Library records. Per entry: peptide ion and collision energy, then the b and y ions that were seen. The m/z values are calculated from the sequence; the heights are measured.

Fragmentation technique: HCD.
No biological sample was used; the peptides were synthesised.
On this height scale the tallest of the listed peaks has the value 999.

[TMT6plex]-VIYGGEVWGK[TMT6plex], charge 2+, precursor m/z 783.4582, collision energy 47
329.239;999 "b(1)",376.276;150 "y(1)"
433.297;290 "y(2)",442.323;360 "b(2)"
605.386;100 "b(3)",619.377;220 "y(3)"
662.407;70 "b(4)",718.445;60 "y(4)"
719.429;100 "b(5)",847.488;20 "y(5)"
848.472;160 "b(6)",904.509;20 "y(6)"
947.540;20 "b(7)",961.530;30 "y(7)"
1124.594;20 "y(8)"

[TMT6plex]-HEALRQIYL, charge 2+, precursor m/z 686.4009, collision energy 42
295.165;270 "y(2)",340.700;70 "b(4)^2"
367.229;509 "b(1)",418.751;999 "b(5)^2"
482.780;340 "b(6)^2",496.272;749 "b(2)"
539.322;280 "b(7)^2",567.309;809 "b(3)"
620.854;80 "b(8)^2",680.393;559 "b(4)"
692.409;130 "y(5)",805.493;90 "y(6)"
836.494;170 "b(5)",876.530;440 "y(7)"
1005.573;430 "y(8)"

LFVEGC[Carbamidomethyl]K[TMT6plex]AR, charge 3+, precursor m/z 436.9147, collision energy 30
175.119;100 "y(1)",261.160;100 "b(2)"
410.737;180 "y(5)^2",475.258;260 "y(6)^2"
524.792;999 "y(7)^2",546.292;10 "b(5)"
598.326;769 "y(8)^2",603.414;20 "y(3)"
706.323;20 "b(6)",820.466;40 "y(5)"
949.509;10 "y(6)"

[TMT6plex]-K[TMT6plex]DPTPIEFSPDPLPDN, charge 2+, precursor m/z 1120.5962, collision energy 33
248.088;80 "y(2)",345.140;999 "y(3)"
458.225;30 "y(4)",555.277;200 "y(5)"
587.428;150 "b(1)",670.304;10 "y(6)"
693.905;280 "b(8)^2",702.455;759 "b(2)"
737.421;460 "b(9)^2",767.357;140 "y(7)"
785.948;20 "b(10)^2",799.508;10 "b(3)"
843.461;949 "b(11)^2",854.389;60 "y(8)"
891.988;150 "b(12)^2",900.555;240 "b(4)"
948.530;190 "b(13)^2",1001.457;10 "y(9)"
1054.569;30 "b(15)^2",1110.692;90 "b(6)"
1239.735;150 "b(7)",1386.803;140 "b(8)"
1473.835;160 "b(9)",1685.915;90 "b(11)"
1896.052;20 "b(13)"

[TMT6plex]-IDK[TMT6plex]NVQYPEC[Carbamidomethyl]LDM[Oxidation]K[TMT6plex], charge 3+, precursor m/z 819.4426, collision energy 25
343.254;30 "b(1)",376.276;50 "y(1)"
408.273;30 "b(3)^2",456.230;30 "y(5)^2"
458.281;100 "b(2)",465.295;20 "b(4)^2"
514.829;180 "b(5)^2",523.311;240 "y(2)"
569.278;320 "y(7)^2",578.858;480 "b(6)^2"
638.338;60 "y(3)",650.809;110 "y(8)^2"
660.390;999 "b(7)^2",708.916;20 "b(8)^2"
714.839;20 "y(9)^2",751.422;30 "y(4)"
773.438;120 "b(9)^2",853.453;90 "b(10)^2"
909.995;100 "b(11)^2",911.453;80 "y(5)"
929.582;20 "b(4)",967.508;410 "b(12)^2"
1000.023;140 "y(12)^2",1028.651;40 "b(5)"
1040.495;40 "y(6)",1041.026;40 "b(13)^2"
1057.537;50 "y(13)^2",1137.548;460 "y(7)"
1156.709;100 "b(6)",1300.611;100 "y(8)"
1319.772;140 "b(7)",1428.670;50 "y(9)"

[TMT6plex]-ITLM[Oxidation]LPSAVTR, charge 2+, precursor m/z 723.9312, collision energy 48
175.119;999 "y(1)",276.167;180 "y(2)"
343.254;859 "b(1)",375.235;80 "y(3)"
444.302;779 "b(2)",446.272;240 "y(4)"
533.304;40 "y(5)",557.386;639 "b(3)"
630.357;380 "y(6)",704.421;160 "b(4)"
743.441;160 "y(7)",817.505;40 "b(5)"

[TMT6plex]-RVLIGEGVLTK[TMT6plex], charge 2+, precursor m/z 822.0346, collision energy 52
376.276;370 "y(1)",386.271;999 "b(1)"
449.290;50 "b(6)^2",477.323;220 "y(2)"
477.800;70 "b(7)^2",485.340;160 "b(2)"
590.407;80 "y(3)",598.424;130 "b(3)"
711.508;40 "b(4)",768.529;50 "b(5)"
897.572;60 "b(6)",954.593;80 "b(7)"

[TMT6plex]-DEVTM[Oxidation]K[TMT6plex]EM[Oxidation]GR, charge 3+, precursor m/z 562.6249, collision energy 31
175.119;533 "y(1)",232.140;233 "y(2)"
345.197;433 "b(1)",379.176;366 "y(3)"
433.242;44 "y(5)^2",474.240;555 "b(2)"
557.283;966 "y(7)^2",573.308;444 "b(3)"
589.828;389 "b(6)^2",606.818;211 "y(8)^2"
654.349;999 "b(7)^2",671.339;155 "y(9)^2"
674.356;222 "b(4)",727.867;233 "b(8)^2"
756.378;344 "b(9)^2"

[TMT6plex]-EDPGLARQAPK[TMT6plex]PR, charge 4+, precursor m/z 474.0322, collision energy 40
175.119;70 "y(1)",272.172;60 "y(2)"
359.213;160 "b(1)",363.745;50 "y(4)^2"
399.263;40 "y(5)^2",463.293;60 "y(6)^2"
473.963;999 "y(11)^3",474.240;879 "b(2)"
541.319;40 "b(11)^3",548.801;20 "b(8)^2"
573.670;20 "b(12)^3",576.862;20 "y(8)^2"
628.314;150 "b(4)",661.915;40 "y(10)^2"
710.441;50 "y(11)^2",726.482;30 "y(4)"
741.398;30 "b(5)",797.519;20 "y(5)"
812.435;10 "b(6)"

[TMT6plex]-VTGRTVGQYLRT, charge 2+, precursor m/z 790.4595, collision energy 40
120.066;60 "y(1)",276.167;260 "y(2)"
329.239;999 "b(1)",389.251;100 "y(3)"
430.286;300 "b(2)",450.777;90 "b(7)^2"
487.308;110 "b(3)",514.806;370 "b(8)^2"
552.314;120 "y(4)",575.820;90 "y(10)^2"
596.338;539 "b(9)^2",643.409;160 "b(4)"
652.880;330 "b(10)^2",730.930;500 "b(11)^2"
737.394;150 "y(6)",836.462;360 "y(7)"
900.546;230 "b(7)",937.510;230 "y(8)"
1028.605;140 "b(8)",1191.668;130 "b(9)"
1304.752;310 "b(10)"